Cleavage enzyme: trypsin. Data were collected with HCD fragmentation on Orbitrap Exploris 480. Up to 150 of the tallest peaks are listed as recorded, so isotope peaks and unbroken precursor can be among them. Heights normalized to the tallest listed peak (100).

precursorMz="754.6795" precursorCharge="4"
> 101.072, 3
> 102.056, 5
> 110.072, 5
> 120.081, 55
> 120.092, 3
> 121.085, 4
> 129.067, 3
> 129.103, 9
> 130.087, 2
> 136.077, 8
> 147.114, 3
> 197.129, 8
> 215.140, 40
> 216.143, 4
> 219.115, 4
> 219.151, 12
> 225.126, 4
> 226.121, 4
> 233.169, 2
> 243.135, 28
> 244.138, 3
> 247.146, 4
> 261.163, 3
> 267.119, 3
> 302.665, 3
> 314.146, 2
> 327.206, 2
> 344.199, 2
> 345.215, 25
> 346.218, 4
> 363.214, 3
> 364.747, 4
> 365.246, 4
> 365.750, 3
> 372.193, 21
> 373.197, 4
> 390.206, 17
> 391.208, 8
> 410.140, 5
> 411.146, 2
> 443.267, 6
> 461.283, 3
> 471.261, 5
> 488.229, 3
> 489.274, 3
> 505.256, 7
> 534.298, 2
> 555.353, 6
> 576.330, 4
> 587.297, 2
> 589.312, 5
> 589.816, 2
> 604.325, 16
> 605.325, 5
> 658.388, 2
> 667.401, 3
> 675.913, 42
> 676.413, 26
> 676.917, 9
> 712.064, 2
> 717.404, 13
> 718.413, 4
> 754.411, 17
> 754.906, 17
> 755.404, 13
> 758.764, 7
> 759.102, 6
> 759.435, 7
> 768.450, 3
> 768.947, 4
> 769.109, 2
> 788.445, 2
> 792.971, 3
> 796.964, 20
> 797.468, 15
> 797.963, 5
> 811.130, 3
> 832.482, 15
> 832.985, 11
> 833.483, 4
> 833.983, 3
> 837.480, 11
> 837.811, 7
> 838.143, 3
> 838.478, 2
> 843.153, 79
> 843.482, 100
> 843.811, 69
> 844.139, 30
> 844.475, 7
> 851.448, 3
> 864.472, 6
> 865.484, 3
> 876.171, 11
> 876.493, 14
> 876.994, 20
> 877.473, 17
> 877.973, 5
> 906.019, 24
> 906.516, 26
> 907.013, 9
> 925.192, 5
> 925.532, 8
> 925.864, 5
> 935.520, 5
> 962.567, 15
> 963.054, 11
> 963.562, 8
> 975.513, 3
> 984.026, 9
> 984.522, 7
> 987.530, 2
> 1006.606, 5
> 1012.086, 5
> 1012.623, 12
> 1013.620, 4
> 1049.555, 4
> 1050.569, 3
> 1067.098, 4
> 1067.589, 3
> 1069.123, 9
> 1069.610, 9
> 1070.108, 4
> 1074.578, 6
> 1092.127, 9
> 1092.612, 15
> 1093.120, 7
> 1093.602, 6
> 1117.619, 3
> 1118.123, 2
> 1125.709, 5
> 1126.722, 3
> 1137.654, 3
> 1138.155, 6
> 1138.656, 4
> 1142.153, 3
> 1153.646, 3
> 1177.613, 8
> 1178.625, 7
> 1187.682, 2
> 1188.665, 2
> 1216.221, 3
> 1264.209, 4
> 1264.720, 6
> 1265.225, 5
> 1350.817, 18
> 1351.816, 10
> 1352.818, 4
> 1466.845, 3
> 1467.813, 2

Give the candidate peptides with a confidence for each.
{"ELFVPGVHNVIFAGGQPQLSTRLPLPTK": "firm"}

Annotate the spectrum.
y1 at 147.11; y3 at 345.22; y5 at 555.35; y9 at 1012.62; y10 at 1125.71; y12 at 1350.82; y12^2 at 675.91; y14^2 at 768.45; y15^2 at 796.96; y16^2 at 832.48; y17^2 at 906.02; y18^2 at 962.57; y19^2 at 1012.09; y20^2 at 1069.12; y21^2 at 1137.65; y21^3 at 758.76; y24^2 at 1264.21; y24^3 at 843.15; y25^3 at 876.17; y26^3 at 925.19; b2 at 243.14; b3 at 390.21; b4 at 489.27; y1-H2O at 129.10; y1-NH3 at 130.09; y3-H2O at 327.21; y12-NH3^2 at 667.40; y15-NH3^2 at 788.45; b2-H2O at 225.13; b3-H2O at 372.19; b4-H2O at 471.26; b9-H2O at 975.51; b10-H2O at 1074.58; a1 at 102.06; a2 at 215.14; internal AG at 129.07; internal VP at 197.13; internal FA at 219.12; internal FV-CO at 219.15; internal QP at 226.12; internal LF-CO at 233.17; internal FV at 247.15; internal LF at 261.16; internal AGGQ at 314.15; internal FVP at 344.20; internal PGVHN at 505.26; internal PGVHNV at 604.33; immonium Q at 101.07; immonium H at 110.07; immonium F at 120.08; immonium F+i at 121.09; a2+i at 216.14; b2+i at 244.14; y3+i at 346.22; b3-H2O+i at 373.20; b3+i at 391.21; internal PGVHNV+i at 605.33; y12^2+i at 676.41; y12^2+2i at 676.92; y21^3+i at 759.10; y21^3+2i at 759.44; y14^2+i at 768.95; y15^2+i at 797.47; y15^2+2i at 797.96; y16^2+i at 832.99; y16^2+2i at 833.48; y16^2+3i at 833.98; y24^3+i at 843.48; y24^3+2i at 843.81; y24^3+3i at 844.14; y17^2+i at 906.52; y17^2+2i at 907.01; y26^3+i at 925.53; y26^3+2i at 925.86; y9+i at 1013.62; y10+i at 1126.72; y21^2+i at 1138.16; y21^2+2i at 1138.66; y24^2+i at 1264.72; y24^2+2i at 1265.23; y12+i at 1351.82; y12+2i at 1352.82

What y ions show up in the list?
y1, y3, y5, y9, y10, y12, y14, y15, y16, y17, y18, y19, y20, y21, y24, y25 and y26.

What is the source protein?
VCBS repeat-containing protein (C3Y92_03105, A0A4P6HGS3, Solidesulfovibrio carbinolicus), residues 331 to 358.